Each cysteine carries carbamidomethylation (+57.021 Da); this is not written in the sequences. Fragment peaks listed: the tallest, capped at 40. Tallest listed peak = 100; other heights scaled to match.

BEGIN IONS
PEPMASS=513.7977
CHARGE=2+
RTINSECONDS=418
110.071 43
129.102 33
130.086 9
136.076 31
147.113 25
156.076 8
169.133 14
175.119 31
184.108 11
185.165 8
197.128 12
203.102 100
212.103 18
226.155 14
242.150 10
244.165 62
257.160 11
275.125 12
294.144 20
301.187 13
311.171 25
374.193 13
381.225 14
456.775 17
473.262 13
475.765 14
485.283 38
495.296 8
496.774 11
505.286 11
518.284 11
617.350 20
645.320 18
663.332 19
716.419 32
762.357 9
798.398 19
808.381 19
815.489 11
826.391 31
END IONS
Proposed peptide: NPVVVHHPK
ID confidence: 99%
PTMs: none | Elemental formula: C47H75N15O11 | Mass error: +3.7 ppm | Explained intensity: 48%
Assigned peaks: y2 244.17; immonium H 110.07; y1-H2O 129.10; y6 716.42; b3 311.17; y1 147.11; b3-NH3 294.14; y5 617.35; b2 212.10; y8++ 456.78; y2-H2O 226.16; y3 381.23; int VVHH 473.26; int VHH 374.19; y4 518.28; p-NH3++ 505.29; a2 184.11; y7 815.49; y1-NH3 130.09

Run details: organism=Arabidopsis thaliana. Conditions of this sample: material: anthers; time: flower stage 12-15; genotype: QQS overexpression (35S:QQS-GFP); extract: anti-GFP immunoprecipitation. enzyme=trypsin. Fragmentation by HCD; spectra measured on LTQ.